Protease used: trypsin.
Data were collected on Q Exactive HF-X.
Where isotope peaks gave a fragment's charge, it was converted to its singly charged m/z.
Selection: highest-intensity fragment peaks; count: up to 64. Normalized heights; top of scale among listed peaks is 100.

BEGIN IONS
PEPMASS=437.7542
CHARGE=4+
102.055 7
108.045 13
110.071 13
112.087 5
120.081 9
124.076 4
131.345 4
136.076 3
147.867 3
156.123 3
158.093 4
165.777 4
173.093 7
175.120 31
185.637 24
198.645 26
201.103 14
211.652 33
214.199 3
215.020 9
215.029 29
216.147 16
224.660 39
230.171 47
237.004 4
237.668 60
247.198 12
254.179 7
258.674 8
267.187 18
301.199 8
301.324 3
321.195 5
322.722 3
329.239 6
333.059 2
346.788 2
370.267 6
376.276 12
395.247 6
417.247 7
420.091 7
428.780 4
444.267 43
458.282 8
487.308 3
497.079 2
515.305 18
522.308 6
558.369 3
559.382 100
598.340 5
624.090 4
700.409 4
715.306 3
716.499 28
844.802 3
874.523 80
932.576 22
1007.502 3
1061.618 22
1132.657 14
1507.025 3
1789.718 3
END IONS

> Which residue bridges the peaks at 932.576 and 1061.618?
Observed 129.042, residue mass 129.043, matched to glutamate (E).

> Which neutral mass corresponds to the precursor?
Taking the proton mass 1.00728 off the m/z and then multiplying by 4 gives 1746.988 Da.

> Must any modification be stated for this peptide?
The answer is yes: a TMT 6/10/11-plex tag on the N-terminus and a TMT 6/10/11-plex tag on K11.

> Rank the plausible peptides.
[+229.1629]-VDATAETDLAK[+229.1629]R
Reliability: 0.99

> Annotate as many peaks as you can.
mz,ion
102.055,Imm-E
112.087,Imm-R-NH3
158.093,y1-NH3
175.120,y1
230.171,intact tag
329.239,b1
444.267,b2
458.282,y6-NH3 2+
487.308,a3
515.305,b3
522.308,y7-H2O 2+
598.340,b4-H2O
716.499,y4
932.576,y6
1061.618,y7
1132.657,y8

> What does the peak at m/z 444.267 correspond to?
The peak at m/z 444.267 comes from b2, that is, the first 2 residues (VD), charge 1+.